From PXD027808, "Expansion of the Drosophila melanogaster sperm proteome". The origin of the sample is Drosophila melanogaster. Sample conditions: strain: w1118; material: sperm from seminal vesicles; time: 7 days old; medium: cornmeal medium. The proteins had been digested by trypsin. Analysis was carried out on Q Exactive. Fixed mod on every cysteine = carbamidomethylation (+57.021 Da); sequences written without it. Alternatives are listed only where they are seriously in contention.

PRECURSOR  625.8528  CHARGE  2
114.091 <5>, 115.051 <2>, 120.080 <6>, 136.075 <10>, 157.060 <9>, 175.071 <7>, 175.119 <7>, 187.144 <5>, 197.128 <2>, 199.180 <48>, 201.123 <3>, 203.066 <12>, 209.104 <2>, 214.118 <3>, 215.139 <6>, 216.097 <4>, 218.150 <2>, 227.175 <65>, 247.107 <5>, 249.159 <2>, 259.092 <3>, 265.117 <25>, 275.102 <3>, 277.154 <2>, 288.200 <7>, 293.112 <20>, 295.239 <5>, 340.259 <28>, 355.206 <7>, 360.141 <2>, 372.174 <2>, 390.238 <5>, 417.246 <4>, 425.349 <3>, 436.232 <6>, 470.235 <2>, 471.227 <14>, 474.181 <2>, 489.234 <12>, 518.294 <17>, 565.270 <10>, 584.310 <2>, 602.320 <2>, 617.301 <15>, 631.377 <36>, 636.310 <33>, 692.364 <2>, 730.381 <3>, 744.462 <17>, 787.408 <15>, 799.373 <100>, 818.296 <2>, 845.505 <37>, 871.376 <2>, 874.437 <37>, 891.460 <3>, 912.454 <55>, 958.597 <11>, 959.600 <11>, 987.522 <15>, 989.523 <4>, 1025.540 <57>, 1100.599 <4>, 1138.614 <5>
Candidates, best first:
1. EYITLLTELR 99%
Molecular formula: C57H95N13O18
Monoisotopic mass: 1249.6918 Da
Precursor mass error: -0.6 ppm
Matched intensity: 26%
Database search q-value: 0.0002
Organism: Drosophila melanogaster
Order not fixed by the main ion series: E1-Y2
Identified fragments:
114.091 <5> (n/a), 115.051 <2> (n/a), 120.080 <6> (n/a), 136.075 <10> (Y immonium), 157.060 <9> (n/a), 175.071 <7> (n/a), 175.119 <7> (y1), 187.144 <5> (n/a), 197.128 <2> (n/a), 199.180 <48> (n/a), 201.123 <3> (n/a), 203.066 <12> (n/a), 209.104 <2> (n/a), 214.118 <3> (n/a), 215.139 <6> (n/a), 216.097 <4> (n/a), 218.150 <2> (n/a), 227.175 <65> (n/a), 247.107 <5> (n/a), 249.159 <2> (n/a), 259.092 <3> (n/a), 265.117 <25> (a2), 275.102 <3> (b2-H2O), 277.154 <2> (n/a), 288.200 <7> (y2), 293.112 <20> (b2), 295.239 <5> (n/a), 340.259 <28> (n/a), 355.206 <7> (n/a), 360.141 <2> (n/a), 372.174 <2> (n/a), 390.238 <5> (n/a), 417.246 <4> (y3), 425.349 <3> (n/a), 436.232 <6> (n/a), 470.235 <2> (n/a), 471.227 <14> (n/a), 474.181 <2> (n/a), 489.234 <12> (b4-H2O), 518.294 <17> (y4), 565.270 <10> (n/a), 584.310 <2> (n/a), 602.320 <2> (b5-H2O), 617.301 <15> (n/a), 631.377 <36> (y5), 636.310 <33> (n/a), 692.364 <2> (n/a), 730.381 <3> (n/a), 744.462 <17> (y6), 787.408 <15> (n/a), 799.373 <100> (n/a), 818.296 <2> (n/a), 845.505 <37> (y7), 871.376 <2> (n/a), 874.437 <37> (n/a), 891.460 <3> (n/a), 912.454 <55> (n/a), 958.597 <11> (y8), 959.600 <11> (y8 M+1), 987.522 <15> (n/a), 989.523 <4> (n/a), 1025.540 <57> (n/a), 1100.599 <4> (n/a), 1138.614 <5> (n/a)
Another precursor seems to contribute: SDVNTEELISGIFDHAK [z=3] - b2 at 203.066, y2 at 218.150, y3 at 355.206, y4 at 470.235, y5 at 617.301, y7 at 787.408, y8 at 874.437, y9 at 987.522